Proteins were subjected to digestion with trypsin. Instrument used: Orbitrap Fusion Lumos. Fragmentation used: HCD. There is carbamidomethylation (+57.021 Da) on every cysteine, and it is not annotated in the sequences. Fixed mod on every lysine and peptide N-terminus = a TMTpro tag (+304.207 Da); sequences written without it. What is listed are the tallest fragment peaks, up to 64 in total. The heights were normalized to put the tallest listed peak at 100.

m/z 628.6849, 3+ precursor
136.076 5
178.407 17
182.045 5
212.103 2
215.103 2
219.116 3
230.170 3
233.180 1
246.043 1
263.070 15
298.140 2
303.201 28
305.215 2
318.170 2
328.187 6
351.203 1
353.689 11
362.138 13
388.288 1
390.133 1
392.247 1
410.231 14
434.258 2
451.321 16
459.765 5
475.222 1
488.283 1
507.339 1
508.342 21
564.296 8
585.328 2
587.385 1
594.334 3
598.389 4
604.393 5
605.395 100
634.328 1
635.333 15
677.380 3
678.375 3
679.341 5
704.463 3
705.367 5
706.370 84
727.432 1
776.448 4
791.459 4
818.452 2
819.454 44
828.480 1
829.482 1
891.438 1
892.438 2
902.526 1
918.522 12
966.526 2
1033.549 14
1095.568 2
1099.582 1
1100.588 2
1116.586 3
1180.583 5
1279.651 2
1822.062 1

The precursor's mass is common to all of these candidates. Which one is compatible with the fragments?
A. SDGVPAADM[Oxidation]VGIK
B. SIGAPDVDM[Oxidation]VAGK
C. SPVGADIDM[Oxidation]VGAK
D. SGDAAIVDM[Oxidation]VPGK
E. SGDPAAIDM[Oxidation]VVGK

Candidate D. Matched b and y ions by option: 3 for A, 3 for B, 2 for C, 15 for D and 4 for E.

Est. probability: 0.99
Fragment matches:
- y3, 605.40
- b5, 706.37
- b6, 819.45
- y3 2+, 303.20
- y2, 508.34
- y1, 451.32
- b4, 635.33
- int. DM[Oxidation], 263.07
- b8, 1033.55
- int. VDM[Oxidation], 362.14
- b7, 918.52
- b3, 564.30
- int. IVD, 328.19
- b9, 1180.58
- a6, 791.46
- y4, 704.46
- b9-CH4SO, 1116.59
- a5, 678.38
- cleaved tag, 305.22
- int. VD, 215.10
- y6, 966.53
- b10, 1279.65
- int. IVDM[Oxidation], 475.22
- b1, 392.25
- y6-CH4SO, 902.53
- y3-H2O, 587.39